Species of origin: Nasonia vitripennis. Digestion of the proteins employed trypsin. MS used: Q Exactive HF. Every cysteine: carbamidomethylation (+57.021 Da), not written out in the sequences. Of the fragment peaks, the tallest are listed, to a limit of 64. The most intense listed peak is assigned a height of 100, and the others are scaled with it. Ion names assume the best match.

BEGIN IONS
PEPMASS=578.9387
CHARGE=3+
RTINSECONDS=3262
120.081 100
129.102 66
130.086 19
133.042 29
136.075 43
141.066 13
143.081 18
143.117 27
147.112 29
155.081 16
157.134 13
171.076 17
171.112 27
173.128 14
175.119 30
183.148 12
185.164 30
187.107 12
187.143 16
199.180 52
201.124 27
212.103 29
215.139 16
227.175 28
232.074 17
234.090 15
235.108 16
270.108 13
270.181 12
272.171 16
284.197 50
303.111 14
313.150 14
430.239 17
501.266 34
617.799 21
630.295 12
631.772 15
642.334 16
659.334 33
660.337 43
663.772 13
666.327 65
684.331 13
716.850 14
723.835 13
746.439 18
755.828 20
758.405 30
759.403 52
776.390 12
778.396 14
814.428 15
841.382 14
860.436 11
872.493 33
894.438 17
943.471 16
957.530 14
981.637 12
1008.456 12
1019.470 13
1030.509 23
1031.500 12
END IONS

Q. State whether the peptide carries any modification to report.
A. No reportable modification.

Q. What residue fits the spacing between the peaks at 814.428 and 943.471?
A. Observed 129.043, residue mass 129.043, matched to glutamate (E).

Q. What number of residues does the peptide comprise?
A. Residue count: 16.

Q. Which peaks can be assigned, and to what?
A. y1 +R (175.119) | y7 (814.428) | y8 +E (943.471) | y9 +S (1030.509) | y11 2+ +GF (617.799) | y12 2+ +P (666.327) | y13 2+ +T (716.850) | b2 +AA (143.081) | b3 +C (303.111) | immonium F (120.081) | immonium C(cam) (133.042)

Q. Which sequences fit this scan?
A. AACTPGFSEANHFLGR (0.99)
Probably mixed in: GILLVGTPEQK [z=2] - y1 (147.112) | b2 (171.112) | b3 (284.197) | y4 (501.266) | y6 (659.334) | y7 (758.405)